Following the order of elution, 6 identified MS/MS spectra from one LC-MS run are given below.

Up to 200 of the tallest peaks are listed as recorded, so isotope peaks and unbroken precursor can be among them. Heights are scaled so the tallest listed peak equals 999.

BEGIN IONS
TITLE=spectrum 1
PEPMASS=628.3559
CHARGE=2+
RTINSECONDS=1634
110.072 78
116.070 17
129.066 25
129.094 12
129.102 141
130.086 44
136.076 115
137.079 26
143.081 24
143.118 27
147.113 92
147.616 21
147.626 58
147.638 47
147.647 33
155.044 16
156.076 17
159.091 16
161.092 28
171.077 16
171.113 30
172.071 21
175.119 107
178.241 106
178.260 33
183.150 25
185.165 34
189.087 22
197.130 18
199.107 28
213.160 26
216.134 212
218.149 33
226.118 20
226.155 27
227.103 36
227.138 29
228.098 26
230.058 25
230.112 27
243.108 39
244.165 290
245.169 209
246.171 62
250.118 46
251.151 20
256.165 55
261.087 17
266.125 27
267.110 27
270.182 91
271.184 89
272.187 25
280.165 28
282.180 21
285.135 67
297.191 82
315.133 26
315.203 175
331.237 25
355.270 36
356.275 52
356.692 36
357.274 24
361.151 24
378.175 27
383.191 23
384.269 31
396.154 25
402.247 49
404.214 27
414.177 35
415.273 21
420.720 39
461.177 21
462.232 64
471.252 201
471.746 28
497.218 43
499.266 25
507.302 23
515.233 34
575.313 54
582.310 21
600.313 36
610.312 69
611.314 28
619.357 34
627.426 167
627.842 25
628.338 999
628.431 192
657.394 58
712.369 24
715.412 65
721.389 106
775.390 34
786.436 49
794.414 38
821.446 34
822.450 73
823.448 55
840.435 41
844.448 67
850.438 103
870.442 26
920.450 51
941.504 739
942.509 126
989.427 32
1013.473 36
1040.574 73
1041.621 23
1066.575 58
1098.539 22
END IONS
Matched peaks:
| m/z | ion |
|---|---|
| 175.119 | y1 |
| 715.412 | y7 |
| 844.448 | y8 |
| 941.504 | y9 |
| 471.252 | y9^2 |
| 1040.574 | y10 |
| 216.134 | b2 |
| 315.203 | b3 |
| 199.107 | b2-NH3 |
| 297.191 | b3-H2O |
| 942.509 | y9+i |
Best hit: SKVPEAGEVLAR (fairly high, 90%)
Observed mass: 1254.697 Da

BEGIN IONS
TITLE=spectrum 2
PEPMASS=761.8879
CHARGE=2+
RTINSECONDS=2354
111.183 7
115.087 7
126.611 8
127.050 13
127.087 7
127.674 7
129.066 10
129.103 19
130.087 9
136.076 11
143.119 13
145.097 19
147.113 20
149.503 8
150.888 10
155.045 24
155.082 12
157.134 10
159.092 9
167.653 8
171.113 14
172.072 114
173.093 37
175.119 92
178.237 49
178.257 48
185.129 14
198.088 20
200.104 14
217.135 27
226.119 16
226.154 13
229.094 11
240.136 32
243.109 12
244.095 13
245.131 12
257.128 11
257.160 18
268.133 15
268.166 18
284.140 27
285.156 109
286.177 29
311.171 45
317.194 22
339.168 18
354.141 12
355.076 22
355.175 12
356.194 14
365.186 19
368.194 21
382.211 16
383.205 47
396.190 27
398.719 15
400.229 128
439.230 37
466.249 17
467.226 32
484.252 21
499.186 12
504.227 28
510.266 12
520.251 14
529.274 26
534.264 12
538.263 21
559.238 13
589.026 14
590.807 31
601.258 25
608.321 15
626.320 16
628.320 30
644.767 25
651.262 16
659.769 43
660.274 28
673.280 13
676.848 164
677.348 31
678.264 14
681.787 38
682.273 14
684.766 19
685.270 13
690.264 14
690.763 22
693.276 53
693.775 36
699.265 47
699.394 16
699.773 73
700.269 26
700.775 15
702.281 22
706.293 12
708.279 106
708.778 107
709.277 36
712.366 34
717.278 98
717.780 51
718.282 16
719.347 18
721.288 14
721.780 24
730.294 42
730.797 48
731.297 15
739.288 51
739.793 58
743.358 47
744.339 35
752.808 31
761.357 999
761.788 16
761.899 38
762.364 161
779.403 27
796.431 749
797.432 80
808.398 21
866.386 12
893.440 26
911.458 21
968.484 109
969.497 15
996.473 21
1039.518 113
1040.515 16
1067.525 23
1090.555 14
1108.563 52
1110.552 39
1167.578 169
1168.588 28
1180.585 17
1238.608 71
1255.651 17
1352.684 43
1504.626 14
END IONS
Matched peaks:
| m/z | ion |
|---|---|
| 175.119 | y1 |
| 400.229 | y3 |
| 529.274 | y4 |
| 796.431 | y7 |
| 911.458 | y8 |
| 968.484 | y9 |
| 1039.518 | y10 |
| 1110.552 | y11 |
| 1167.578 | y12 |
| 1238.608 | y13 |
| 172.072 | b2 |
| 285.156 | b3 |
| 356.194 | b4 |
| 484.252 | b6 |
| 383.205 | y3-NH3 |
| 779.403 | y7-NH3 |
| 893.440 | y8-H2O |
| 155.045 | b2-NH3 |
| 268.133 | b3-NH3 |
| 339.168 | b4-NH3 |
| 396.190 | b5-NH3 |
| 467.226 | b6-NH3 |
| 538.263 | b7-NH3 |
| 257.160 | a3 |
| 127.087 | int(PG-CO) |
| 129.066 | int(AG) |
| 143.119 | int(GL-CO) |
| 155.082 | int(PG) |
| 157.134 | int(LA-CO) |
| 171.113 | int(GL) |
| 185.129 | int(LA) |
| 200.104 | int(AGA) |
| 226.119 | int(PQ) |
| 244.095 | int(AGD) |
| 268.166 | int(PGL) |
| 797.432 | y7+i |
| 1040.515 | y10+i |
| 1168.588 | y12+i |
Best hit: GNLAGAAGDPGLEPQR (high, 99%)
Observed mass: 1521.761 Da

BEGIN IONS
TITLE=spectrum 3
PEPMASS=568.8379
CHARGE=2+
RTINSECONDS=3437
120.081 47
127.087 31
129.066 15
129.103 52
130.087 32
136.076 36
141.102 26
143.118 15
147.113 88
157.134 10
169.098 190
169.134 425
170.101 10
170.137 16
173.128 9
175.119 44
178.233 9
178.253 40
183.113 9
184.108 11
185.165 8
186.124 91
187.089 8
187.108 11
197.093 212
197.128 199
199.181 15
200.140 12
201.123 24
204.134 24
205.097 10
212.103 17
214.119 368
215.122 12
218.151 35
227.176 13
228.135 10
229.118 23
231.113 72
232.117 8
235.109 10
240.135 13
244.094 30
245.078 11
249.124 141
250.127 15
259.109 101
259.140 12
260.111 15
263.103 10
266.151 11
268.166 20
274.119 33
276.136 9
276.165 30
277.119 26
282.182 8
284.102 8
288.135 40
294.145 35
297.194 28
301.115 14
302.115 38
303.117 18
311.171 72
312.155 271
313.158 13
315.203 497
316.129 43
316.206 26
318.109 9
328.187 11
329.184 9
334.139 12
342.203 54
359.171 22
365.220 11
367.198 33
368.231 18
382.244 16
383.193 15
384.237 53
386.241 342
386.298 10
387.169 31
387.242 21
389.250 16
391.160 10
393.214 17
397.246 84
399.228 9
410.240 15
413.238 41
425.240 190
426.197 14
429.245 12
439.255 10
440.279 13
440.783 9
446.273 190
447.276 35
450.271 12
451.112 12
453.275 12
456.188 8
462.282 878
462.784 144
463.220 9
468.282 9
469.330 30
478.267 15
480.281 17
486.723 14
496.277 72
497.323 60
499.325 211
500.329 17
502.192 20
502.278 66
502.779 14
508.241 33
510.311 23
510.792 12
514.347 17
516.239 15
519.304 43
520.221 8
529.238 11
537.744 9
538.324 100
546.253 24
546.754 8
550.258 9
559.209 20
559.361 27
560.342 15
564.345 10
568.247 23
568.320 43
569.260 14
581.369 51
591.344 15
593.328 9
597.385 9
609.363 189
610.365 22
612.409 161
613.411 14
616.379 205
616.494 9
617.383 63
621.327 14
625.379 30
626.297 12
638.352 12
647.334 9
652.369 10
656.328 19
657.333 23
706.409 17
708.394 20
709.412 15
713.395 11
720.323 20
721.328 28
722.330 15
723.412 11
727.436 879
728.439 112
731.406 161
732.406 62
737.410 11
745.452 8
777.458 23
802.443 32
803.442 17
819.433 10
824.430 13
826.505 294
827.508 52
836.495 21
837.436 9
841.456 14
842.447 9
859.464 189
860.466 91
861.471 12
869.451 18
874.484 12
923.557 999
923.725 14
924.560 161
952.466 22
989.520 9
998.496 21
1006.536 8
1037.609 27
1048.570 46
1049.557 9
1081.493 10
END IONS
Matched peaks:
| m/z | ion |
|---|---|
| 147.113 | y1 |
| 218.151 | y2 |
| 315.203 | y3 |
| 386.241 | y4 |
| 499.325 | y5 |
| 612.409 | y6 |
| 727.436 | y7 |
| 826.505 | y8 |
| 923.557 | y9 |
| 462.282 | y9^2 |
| 1037.609 | y10 |
| 519.304 | y10^2 |
| 214.119 | b2 |
| 311.171 | b3 |
| 410.240 | b4 |
| 638.352 | b6 |
| 129.103 | y1-H2O |
| 130.087 | y1-NH3 |
| 200.140 | y2-H2O |
| 201.123 | y2-NH3 |
| 297.194 | y3-H2O |
| 368.231 | y4-H2O |
| 453.275 | y9-H2O^2 |
| 510.792 | y10-NH3^2 |
| 197.093 | b2-NH3 |
| 294.145 | b3-NH3 |
| 393.214 | b4-NH3 |
| 508.241 | b5-NH3 |
| 621.327 | b6-NH3 |
| 186.124 | a2 |
| 382.244 | a4 |
| 141.102 | int(AP-CO) |
| 169.098 | int(AP) |
| 169.134 | int(PV-CO) |
| 184.108 | int(NP-CO) |
| 197.128 | int(PV) |
| 199.181 | int(II-CO) |
| 212.103 | int(NP) |
| 227.176 | int(II) |
| 229.118 | int(DI) |
| 240.135 | int(APA) |
| 282.182 | int(IAP) |
| 312.155 | int(PVD) |
| 328.187 | int(VDI) |
| 342.203 | int(DII) |
| 413.238 | int(DIIA) |
| 425.240 | int(PVDI) |
| 426.197 | int(NPVD) |
| 538.324 | int(PVDII) |
| 609.363 | int(PVDIIA) |
| 170.101 | int(AP)+i |
| 170.137 | int(PV-CO)+i |
| 215.122 | b2+i |
| 313.158 | int(PVD)+i |
| 316.206 | y3+i |
| 387.242 | y4+i |
| 462.784 | y9^2+i |
| 500.329 | y5+i |
| 610.365 | int(PVDIIA)+i |
| 613.411 | y6+i |
| 728.439 | y7+i |
| 827.508 | y8+i |
| 924.560 | y9+i |
Best hit: VNPVDIIAPAK (high, 99%)
Observed mass: 1135.661 Da
Probable co-eluting peptide: EFGADGIGLTR/2 at m/z 568.29, with y1 175.119, y2 276.165, b2 277.119, b3 334.139, y3 389.250, y4 446.273, y5 559.361, y6 616.379, y7 731.406, y8 802.443, y9 859.464, y10 1006.536

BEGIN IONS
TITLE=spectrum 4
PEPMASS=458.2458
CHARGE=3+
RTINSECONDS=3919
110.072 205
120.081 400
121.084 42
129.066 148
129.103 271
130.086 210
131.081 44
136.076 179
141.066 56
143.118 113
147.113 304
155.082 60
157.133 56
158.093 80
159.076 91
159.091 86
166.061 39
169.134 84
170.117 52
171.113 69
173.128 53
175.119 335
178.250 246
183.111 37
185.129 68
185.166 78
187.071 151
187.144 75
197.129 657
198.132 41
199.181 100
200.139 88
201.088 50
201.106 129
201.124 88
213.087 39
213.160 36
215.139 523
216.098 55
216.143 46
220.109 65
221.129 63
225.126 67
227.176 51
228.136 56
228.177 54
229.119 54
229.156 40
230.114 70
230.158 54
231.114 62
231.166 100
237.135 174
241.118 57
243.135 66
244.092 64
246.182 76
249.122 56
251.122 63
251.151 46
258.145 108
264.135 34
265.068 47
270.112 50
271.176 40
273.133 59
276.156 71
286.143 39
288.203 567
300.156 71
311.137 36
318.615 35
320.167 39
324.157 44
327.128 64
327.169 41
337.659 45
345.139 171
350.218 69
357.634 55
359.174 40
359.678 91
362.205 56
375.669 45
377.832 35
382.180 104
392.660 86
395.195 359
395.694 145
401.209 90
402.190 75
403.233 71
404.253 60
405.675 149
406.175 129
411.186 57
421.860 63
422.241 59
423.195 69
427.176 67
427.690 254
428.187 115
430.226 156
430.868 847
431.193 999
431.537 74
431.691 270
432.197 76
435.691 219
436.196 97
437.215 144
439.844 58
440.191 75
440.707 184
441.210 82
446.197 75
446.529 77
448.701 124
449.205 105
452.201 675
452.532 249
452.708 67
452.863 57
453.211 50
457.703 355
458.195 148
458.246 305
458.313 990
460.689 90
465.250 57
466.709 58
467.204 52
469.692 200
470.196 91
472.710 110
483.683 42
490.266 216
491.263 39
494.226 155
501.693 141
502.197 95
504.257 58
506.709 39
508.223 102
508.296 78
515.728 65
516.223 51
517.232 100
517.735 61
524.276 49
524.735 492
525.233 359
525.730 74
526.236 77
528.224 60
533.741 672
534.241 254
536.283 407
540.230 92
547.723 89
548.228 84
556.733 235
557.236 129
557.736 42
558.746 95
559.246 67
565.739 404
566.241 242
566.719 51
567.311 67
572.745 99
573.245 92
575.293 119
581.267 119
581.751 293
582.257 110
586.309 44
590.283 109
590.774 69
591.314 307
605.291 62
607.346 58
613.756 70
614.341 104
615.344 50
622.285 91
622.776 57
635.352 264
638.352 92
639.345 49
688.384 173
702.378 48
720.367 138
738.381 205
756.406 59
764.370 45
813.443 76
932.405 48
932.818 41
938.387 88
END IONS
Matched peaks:
| m/z | ion |
|---|---|
| 175.119 | y1 |
| 288.203 | y2 |
| 403.233 | y3 |
| 490.266 | y4 |
| 591.314 | y5 |
| 738.381 | y6 |
| 237.135 | b2 |
| 350.218 | b3 |
| 465.250 | b4 |
| 536.283 | b5 |
| 635.352 | b6 |
| 158.093 | y1-NH3 |
| 271.176 | y2-NH3 |
| 720.367 | y6-H2O |
| 458.246 | prec^3 |
| 110.072 | H immonium |
| 120.081 | F immonium |
| 121.084 | F immonium+i |
Best hit: VHLDAVFTSDLR (high, 99%)
Observed mass: 1371.716 Da

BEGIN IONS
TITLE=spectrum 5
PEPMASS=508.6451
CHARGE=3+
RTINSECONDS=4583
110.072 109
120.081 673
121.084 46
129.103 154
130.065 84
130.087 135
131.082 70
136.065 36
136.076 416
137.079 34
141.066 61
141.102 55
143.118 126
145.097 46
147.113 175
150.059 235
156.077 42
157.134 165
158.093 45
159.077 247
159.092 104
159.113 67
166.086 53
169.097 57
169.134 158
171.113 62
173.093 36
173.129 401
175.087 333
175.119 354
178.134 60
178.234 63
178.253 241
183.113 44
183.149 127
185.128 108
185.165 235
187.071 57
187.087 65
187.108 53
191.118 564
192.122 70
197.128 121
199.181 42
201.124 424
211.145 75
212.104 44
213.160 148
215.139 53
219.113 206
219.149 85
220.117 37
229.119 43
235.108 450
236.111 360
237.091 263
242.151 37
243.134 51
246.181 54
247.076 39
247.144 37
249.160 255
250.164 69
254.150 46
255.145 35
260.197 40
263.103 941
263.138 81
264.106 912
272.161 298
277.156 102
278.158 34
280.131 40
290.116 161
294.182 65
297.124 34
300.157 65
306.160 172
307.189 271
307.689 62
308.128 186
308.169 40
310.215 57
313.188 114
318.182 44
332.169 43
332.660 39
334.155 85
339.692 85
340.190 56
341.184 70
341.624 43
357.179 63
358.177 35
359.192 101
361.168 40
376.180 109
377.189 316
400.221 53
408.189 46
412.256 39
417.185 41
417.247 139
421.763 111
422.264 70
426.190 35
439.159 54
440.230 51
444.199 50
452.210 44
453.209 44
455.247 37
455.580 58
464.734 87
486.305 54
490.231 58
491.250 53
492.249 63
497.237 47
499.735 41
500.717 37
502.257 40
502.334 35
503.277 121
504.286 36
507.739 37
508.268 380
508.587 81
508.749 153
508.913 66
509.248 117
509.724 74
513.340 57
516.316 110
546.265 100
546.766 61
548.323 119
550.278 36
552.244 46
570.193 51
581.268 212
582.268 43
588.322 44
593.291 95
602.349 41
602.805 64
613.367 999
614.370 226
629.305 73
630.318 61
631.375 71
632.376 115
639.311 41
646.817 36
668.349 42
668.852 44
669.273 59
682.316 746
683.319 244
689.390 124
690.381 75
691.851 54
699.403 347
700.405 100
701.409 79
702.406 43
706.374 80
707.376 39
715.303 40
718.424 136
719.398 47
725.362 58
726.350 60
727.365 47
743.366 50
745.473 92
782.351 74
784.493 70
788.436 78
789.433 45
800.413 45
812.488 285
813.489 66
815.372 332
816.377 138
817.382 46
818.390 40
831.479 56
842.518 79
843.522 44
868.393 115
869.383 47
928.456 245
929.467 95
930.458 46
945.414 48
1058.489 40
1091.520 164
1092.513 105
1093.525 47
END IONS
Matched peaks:
| m/z | ion |
|---|---|
| 175.119 | y1 |
| 417.247 | y3 |
| 516.316 | y4 |
| 613.367 | y5 |
| 307.189 | y5^2 |
| 513.340 | b5 |
| 699.403 | b7 |
| 812.488 | b8 |
| 158.093 | y1-NH3 |
| 400.221 | y3-NH3 |
| 784.493 | a8 |
| 307.689 | y5^2+i |
| 614.370 | y5+i |
| 700.405 | b7+i |
| 701.409 | b7+2i |
| 702.406 | b7+3i |
| 813.489 | b8+i |
Best hit: KITAVADLVPVLER (fairly high, 90%)
Observed mass: 1522.913 Da
Probable co-eluting peptide: AFVLYLGEHDMVK/3 at m/z 507.93, with y1 147.113, b2 219.113, y2 246.181, b3 318.182, y4 492.249, y5 629.305, y7 815.372, y8 928.456, y9 1091.520

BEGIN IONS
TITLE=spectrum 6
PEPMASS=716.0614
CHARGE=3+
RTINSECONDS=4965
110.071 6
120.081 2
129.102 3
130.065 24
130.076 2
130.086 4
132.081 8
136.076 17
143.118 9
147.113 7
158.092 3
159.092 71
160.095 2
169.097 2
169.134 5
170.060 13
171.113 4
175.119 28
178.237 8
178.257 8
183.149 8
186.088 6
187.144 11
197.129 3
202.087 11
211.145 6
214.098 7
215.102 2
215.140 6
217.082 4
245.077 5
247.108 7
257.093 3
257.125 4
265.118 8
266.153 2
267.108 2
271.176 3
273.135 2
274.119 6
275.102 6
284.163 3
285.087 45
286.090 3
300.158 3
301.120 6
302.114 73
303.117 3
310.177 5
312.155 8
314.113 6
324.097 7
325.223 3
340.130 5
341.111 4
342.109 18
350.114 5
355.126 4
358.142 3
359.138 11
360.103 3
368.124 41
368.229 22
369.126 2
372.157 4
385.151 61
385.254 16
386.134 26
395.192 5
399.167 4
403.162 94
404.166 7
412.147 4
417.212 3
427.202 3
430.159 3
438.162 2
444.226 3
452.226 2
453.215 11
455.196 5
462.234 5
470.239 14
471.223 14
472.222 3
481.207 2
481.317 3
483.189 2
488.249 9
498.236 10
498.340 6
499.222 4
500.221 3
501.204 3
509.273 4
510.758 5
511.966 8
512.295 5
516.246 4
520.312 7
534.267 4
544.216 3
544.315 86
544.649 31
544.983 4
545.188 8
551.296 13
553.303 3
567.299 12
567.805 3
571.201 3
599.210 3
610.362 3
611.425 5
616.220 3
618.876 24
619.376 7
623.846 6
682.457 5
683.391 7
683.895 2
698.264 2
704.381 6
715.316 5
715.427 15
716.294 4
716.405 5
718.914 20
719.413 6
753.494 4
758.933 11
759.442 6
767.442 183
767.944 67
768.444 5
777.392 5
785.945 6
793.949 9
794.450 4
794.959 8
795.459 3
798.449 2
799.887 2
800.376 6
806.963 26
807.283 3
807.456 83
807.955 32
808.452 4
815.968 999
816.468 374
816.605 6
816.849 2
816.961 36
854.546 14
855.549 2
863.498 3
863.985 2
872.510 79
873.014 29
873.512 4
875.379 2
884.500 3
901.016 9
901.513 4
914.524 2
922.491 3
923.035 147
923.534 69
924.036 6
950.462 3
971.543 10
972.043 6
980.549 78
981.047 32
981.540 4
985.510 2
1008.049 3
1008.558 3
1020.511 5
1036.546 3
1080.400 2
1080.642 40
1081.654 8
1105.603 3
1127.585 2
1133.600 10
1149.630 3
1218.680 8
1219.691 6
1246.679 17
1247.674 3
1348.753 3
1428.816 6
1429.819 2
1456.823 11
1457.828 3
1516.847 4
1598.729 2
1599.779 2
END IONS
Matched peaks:
| m/z | ion |
|---|---|
| 175.119 | y1 |
| 385.254 | y3 |
| 498.340 | y4 |
| 611.425 | y5 |
| 682.457 | y6 |
| 753.494 | y7 |
| 854.546 | y8 |
| 1080.642 | y10 |
| 618.876 | y11^2 |
| 683.391 | y12^2 |
| 718.914 | y13^2 |
| 767.442 | y14^2 |
| 815.968 | y15^2 |
| 872.510 | y16^2 |
| 923.035 | y17^2 |
| 980.549 | y18^2 |
| 302.114 | b2 |
| 403.162 | b3 |
| 516.246 | b4 |
| 158.092 | y1-NH3 |
| 271.176 | y2-NH3 |
| 368.229 | y3-NH3 |
| 481.317 | y4-NH3 |
| 610.362 | y11-NH3^2 |
| 1348.753 | y12-NH3 |
| 1516.847 | y14-NH3 |
| 758.933 | y14-NH3^2 |
| 806.963 | y15-H2O^2 |
| 807.456 | y15-NH3^2 |
| 863.498 | y16-H2O^2 |
| 914.524 | y17-NH3^2 |
| 971.543 | y18-H2O^2 |
| 385.151 | b3-H2O |
| 498.236 | b4-H2O |
| 274.119 | a2 |
| 488.249 | a4 |
| 169.097 | int(PA) |
| 183.149 | int(LP-CO) |
| 187.144 | int(TL-CO) |
| 197.129 | int(TL-H2O) |
| 211.145 | int(LP) |
| 215.140 | int(TL) |
| 217.082 | int(DT) |
| 266.153 | int(PPA) |
| 395.192 | int(PPAE) |
| 551.296 | int(PPAER) |
| 159.092 | W immonium |
| 160.095 | W immonium+i |
| 303.117 | b2+i |
| 404.166 | b3+i |
| 619.376 | y11^2+i |
| 683.895 | y12^2+i |
| 719.413 | y13^2+i |
| 759.442 | y14-NH3^2+i |
| 767.944 | y14^2+i |
| 768.444 | y14^2+2i |
| 807.955 | y15-NH3^2+i |
| 808.452 | y15-NH3^2+2i |
| 816.468 | y15^2+i |
| 855.549 | y8+i |
| 873.014 | y16^2+i |
| 873.512 | y16^2+2i |
| 923.534 | y17^2+i |
| 924.036 | y17^2+2i |
| 972.043 | y18-H2O^2+i |
| 981.047 | y18^2+i |
| 981.540 | y18^2+2i |
| 1081.654 | y10+i |
Best hit: WDTLPPAERPETAALLPLR (high, 99%)
Observed mass: 2145.162 Da

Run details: Species of origin: Moorella thermoacetica ATCC 39073. Proteomics of the Moorella thermoacetica-CdS photosynthetic biohybrid system, aiming to clarify electron transport, CO2 fixation and energy production. Conditions of this sample: strain: ATCC 39073. Protease for the digest: trypsin. The instrument was Orbitrap Fusion Lumos, and the fragmentation method was HCD.